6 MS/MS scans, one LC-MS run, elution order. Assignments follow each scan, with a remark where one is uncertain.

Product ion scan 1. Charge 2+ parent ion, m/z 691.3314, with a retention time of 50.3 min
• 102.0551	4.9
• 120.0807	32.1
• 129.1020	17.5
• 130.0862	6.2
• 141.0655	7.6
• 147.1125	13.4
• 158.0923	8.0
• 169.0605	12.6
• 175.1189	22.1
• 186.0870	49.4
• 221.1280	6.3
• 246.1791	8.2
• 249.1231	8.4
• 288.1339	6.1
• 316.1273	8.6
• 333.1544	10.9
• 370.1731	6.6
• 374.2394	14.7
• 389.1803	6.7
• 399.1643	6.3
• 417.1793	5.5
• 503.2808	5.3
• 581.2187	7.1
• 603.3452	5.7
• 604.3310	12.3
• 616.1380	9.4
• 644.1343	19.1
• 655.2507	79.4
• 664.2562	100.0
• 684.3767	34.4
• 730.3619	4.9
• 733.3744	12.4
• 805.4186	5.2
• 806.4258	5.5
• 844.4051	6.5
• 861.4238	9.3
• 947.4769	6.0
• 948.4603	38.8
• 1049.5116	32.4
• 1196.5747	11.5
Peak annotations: y1 +K = 147.1125 | y2 +V = 246.1791 | y4 +GA = 374.2394 | y5 +Q(+0.98) = 503.2808 | y6 +T = 604.3310 | y7 +E = 733.3744 | y8 +Q = 861.4238 | y9 +S = 948.4603 | y10 +T = 1049.5116 | y11 +F = 1196.5747 | b2 +AN = 186.0870 | b3 +F = 333.1544 | y1-H2O = 129.1020 | y1-NH3 = 130.0862 | y8-NH3 = 844.4051 | b2-NH3 = 169.0605 | b3-NH3 = 316.1273 | b4-NH3 = 417.1793 | a2 = 158.0923 | FT-CO internal = 221.1280 | FT internal = 249.1231 | immonium E = 102.0551 | immonium F = 120.0807
Top hit: ANFTSQETQ(+0.98)GAVK
Est. probability: 0.99
Calculated monoisotopic mass: 1380.6521 Da
Mass error: -2.8 ppm
Intensity explained: 50%
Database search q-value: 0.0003

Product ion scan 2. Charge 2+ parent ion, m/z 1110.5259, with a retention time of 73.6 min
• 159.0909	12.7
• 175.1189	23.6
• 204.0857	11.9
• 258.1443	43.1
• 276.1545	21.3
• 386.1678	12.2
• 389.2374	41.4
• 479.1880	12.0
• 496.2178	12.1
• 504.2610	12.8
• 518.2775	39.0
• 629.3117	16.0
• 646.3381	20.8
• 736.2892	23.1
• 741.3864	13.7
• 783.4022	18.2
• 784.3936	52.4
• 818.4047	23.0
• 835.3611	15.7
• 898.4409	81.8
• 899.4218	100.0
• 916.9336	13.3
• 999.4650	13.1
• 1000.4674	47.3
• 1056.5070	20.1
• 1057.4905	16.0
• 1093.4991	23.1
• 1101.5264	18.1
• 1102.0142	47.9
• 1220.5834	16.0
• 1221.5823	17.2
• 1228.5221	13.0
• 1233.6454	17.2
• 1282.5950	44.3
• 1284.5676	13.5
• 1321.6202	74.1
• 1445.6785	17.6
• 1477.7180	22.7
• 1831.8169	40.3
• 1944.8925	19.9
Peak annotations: y2 +EK = 276.1545 | y3 +L = 389.2374 | y4 +E = 518.2775 | y5 +Q = 646.3381 | y10 = 1220.5834 | y11 +T = 1321.6202 | b8 = 784.3936 | b9 +D = 899.4218 | b10 +T = 1000.4674 | b11 +G = 1057.4905 | b17 = 1831.8169 | b18 +L = 1944.8925 | y2-H2O = 258.1443 | y5-NH3 = 629.3117 | p-H2O^2+ = 1101.5264 | p-NH3^2+ = 1102.0142 | QQE internal = 386.1678 | y10 iso1 = 1221.5823
Top hit: RQ(+0.98)TSGGPVDTGPEYQQELEK
Est. probability: 0.80
Other possibilities: other (confidence 0.20)

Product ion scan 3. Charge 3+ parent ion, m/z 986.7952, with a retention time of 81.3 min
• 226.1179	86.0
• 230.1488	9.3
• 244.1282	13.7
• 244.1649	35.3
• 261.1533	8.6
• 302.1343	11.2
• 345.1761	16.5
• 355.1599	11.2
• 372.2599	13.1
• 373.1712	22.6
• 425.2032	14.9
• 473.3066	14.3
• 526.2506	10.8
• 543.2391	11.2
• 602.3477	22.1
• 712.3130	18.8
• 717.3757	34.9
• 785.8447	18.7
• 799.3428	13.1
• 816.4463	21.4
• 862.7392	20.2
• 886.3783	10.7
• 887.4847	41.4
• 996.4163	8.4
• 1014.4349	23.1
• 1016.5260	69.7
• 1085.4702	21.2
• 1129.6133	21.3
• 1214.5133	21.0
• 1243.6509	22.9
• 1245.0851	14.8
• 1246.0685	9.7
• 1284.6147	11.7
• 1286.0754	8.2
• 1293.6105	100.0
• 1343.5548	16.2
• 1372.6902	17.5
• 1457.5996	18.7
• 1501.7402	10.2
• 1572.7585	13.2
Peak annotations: y2 +PK = 244.1649 | y3 +K = 372.2599 | y4 +T = 473.3066 | y5 +E = 602.3477 | y6 +D = 717.3757 | y7 +V = 816.4463 | y8 +A = 887.4847 | y9 +E = 1016.5260 | y10 +I = 1129.6133 | y11 +N = 1243.6509 | y12 +E = 1372.6902 | y13 +E = 1501.7402 | y14 +A = 1572.7585 | y23^2+ = 1245.0851 | y24^2+ +P = 1293.6105 | b3 +ATA = 244.1282 | b4 +Q(+0.98) = 373.1712 | y24-H2O^2+ = 1284.6147 | b3-H2O = 226.1179 | b4-H2O = 355.1599 | a4 = 345.1761 | TK internal = 230.1488 | TAQ(+0.98) internal = 302.1343 | Q(+0.98)PPT internal = 425.2032 | PPTET internal = 526.2506
Top hit: ATAQ(+0.98)PPTETGESSQAEENIEAVDETKPK
Est. probability: 0.98
Calculated monoisotopic mass: 2957.3625 Da
Mass error: +0.4 ppm
Intensity explained: 74%
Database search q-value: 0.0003

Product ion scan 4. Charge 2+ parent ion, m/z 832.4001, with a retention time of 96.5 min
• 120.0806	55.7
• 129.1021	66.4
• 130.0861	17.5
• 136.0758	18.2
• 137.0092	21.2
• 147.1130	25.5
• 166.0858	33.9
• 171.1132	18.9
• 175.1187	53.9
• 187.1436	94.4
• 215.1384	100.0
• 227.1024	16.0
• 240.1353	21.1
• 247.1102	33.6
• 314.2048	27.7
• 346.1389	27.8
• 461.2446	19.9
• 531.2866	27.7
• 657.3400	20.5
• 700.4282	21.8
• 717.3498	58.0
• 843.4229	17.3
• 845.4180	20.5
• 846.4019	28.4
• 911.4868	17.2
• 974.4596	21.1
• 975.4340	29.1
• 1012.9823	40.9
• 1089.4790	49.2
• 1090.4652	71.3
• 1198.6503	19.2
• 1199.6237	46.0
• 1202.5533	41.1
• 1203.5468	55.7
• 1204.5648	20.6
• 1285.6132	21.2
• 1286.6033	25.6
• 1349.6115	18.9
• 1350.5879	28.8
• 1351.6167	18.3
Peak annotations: y1 +R = 175.1187 | y4 +QLD = 531.2866 | y6 +GE = 717.3498 | y7 +Q(+0.98) = 846.4019 | y8 +E = 975.4340 | y9 +D = 1090.4652 | y10 +L = 1203.5468 | y11 +M(+15.99) = 1350.5879 | b2 +TL = 215.1384 | b3 +V = 314.2048 | b4 +M(+15.99) = 461.2446 | a2 = 187.1436 | VM(+15.99) internal = 247.1102
Top hit: TLVM(+15.99)LDEQ(+0.98)GEQLDR
Est. probability: 0.65
Other possibilities: TLVM(+15.99)LDEQGEQLDR via the M+1 peak (confidence 0.35)

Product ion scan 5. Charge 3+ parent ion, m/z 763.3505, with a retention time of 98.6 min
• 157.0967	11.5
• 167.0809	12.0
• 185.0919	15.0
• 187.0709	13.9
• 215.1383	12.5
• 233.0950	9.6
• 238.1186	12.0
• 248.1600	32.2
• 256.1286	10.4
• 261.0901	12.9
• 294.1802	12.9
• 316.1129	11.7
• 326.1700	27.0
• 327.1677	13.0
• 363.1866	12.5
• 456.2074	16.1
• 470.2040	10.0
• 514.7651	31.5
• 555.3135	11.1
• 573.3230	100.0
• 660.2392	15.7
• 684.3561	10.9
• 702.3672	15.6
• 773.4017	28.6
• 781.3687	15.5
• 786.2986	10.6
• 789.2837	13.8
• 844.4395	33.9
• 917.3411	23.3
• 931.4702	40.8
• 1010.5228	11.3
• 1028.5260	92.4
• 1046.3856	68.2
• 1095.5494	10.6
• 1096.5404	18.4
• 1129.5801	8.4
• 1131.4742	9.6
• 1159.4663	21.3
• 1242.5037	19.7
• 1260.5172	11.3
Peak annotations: y2 +TK = 248.1600 | y3 +D = 363.1866 | y5 +PL = 573.3230 | y6 +E = 702.3672 | y7 +A = 773.4017 | y8 +A = 844.4395 | y9 +S = 931.4702 | y10 +P = 1028.5260 | y10^2+ = 514.7651 | y11 +T = 1129.5801 | b2 +ME = 261.0901 | b5 +FHD = 660.2392 | b6 +Q(+0.98) = 789.2837 | b7 +Q = 917.3411 | b8 +E = 1046.3856 | b9 +L = 1159.4663 | b10 +T = 1260.5172 | y5-H2O = 555.3135 | y6-H2O = 684.3561 | b10-H2O = 1242.5037 | a2 = 233.0950 | a9 = 1131.4742 | PS-CO internal = 157.0967 | PS-H2O internal = 167.0809 | PS internal = 185.0919 | LT internal = 215.1383 | PSA-H2O internal = 238.1186 | PSA internal = 256.1286 | PLD internal = 326.1700 | PSAA internal = 327.1677 | PSAAE internal = 456.2074
Top hit: MEFHDQ(+0.98)QELTPSAAEPLDTK
Est. probability: 0.95
Calculated monoisotopic mass: 2287.0314 Da
Mass error: -0.8 ppm
Intensity explained: 87%
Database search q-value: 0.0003

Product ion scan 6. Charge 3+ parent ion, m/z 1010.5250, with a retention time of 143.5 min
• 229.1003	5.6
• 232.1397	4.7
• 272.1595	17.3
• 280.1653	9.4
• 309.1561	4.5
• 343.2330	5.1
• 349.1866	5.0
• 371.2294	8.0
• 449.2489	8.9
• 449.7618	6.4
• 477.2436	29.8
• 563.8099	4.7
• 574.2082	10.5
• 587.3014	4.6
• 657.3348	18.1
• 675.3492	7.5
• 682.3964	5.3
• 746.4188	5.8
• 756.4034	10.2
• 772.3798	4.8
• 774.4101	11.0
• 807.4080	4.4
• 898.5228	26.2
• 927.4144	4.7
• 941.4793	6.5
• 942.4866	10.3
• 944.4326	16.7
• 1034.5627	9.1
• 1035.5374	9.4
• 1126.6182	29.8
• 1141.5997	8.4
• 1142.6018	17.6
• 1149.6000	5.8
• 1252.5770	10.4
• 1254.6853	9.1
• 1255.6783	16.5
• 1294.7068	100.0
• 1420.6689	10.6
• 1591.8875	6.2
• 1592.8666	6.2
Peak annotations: y8 = 898.5228 | y8^2+ = 449.7618 | y10 +PM = 1126.6182 | y10^2+ = 563.8099 | y12 +PA = 1294.7068 | y15 +PTV = 1591.8875 | b3 +SLA = 272.1595 | b4 +V = 371.2294 | b6 +SE = 587.3014 | b8 +GQ = 772.3798 | b10 +GD = 944.4326 | b10-NH3 = 927.4144 | a4 = 343.2330 | PM internal = 229.1003
Top hit: SLAVSEGQGDPP(+15.99)GGPAPTVPAPMPLAEVELK via the M+2 peak
Est. probability: 0.35
Other possibilities: SLAVSEGQGDPPGGPAP(+15.99)TVPAPMPLAEVELK via the M+2 peak (confidence 0.30); SLAVSEGQGDPPGGP(+15.99)APTVPAPMPLAEVELK via the M+2 peak (confidence 0.20); other (confidence 0.15)

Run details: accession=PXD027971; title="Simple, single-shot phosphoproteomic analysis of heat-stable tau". Species listed for the study: Macaca mulatta and Rattus norvegicus. Recorded for this sample: material: dorsolateral prefrontal cortex; time: 15.5 years of age; age group: young; extract: heat-stable fraction, total lysate (unenriched). Digestion of the proteins employed trypsin. Note that the instrument was Q Exactive.